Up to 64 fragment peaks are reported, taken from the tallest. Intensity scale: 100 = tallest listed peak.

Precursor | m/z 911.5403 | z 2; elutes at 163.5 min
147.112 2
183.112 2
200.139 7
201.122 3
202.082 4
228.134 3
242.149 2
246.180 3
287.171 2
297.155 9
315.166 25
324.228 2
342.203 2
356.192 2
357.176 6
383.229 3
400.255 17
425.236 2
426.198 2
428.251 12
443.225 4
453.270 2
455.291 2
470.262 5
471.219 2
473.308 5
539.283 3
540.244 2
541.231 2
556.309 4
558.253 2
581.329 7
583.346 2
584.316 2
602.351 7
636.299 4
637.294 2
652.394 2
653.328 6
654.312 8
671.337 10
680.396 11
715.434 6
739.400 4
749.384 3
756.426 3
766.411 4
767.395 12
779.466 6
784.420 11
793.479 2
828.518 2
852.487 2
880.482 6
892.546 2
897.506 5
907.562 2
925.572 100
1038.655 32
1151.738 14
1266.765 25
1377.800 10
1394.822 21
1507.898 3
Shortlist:
#1 ISNIQDLLPLLEQVVK - 99%
Modifications: none
Chemical formula: C83H144N20O25
Monoisotopic mass: 1821.0612 Da
Bond coverage: 13 of 15
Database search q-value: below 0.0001
Peak labels: y1 = 147.112, y2 = 246.180, y4 = 473.308, y5 = 602.351, y6 = 715.434, y7 = 828.518, y8 = 925.572, y9 = 1038.655, y10 = 1151.738, y11 = 1266.765, y12 = 1394.822, y13 = 1507.898, b2 = 201.122, b3 = 315.166, b4 = 428.251, b5 = 556.309, b6 = 671.337, b7 = 784.420, b8 = 897.506, y8-H2O = 907.562, y12-NH3 = 1377.800, b2-H2O = 183.112, b3-H2O = 297.155, b5-NH3 = 539.283, b6-H2O = 653.328, b6-NH3 = 654.312, b7-H2O = 766.411, b7-NH3 = 767.395, b8-NH3 = 880.482, a3 = 287.171, a4 = 400.255, a7 = 756.426, internal NI-CO = 200.139, internal SN = 202.082, internal NI = 228.134, internal IQ = 242.149, internal LLP = 324.228, internal DLL = 342.203, internal NIQ = 356.192, internal IQD = 357.176, internal SNIQ = 443.225, internal PLLE = 453.270, internal IQDL = 470.262, internal NIQD = 471.219, internal PLLEQ = 581.329, internal PLLEQV = 680.396

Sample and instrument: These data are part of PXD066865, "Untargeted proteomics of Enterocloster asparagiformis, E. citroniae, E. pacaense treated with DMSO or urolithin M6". Recorded for this sample: material: cell lysate; treatment: vehicle (DMSO); time: 4 h. Proteins were proteolysed with trypsin. Mass spectrometer: Orbitrap Fusion.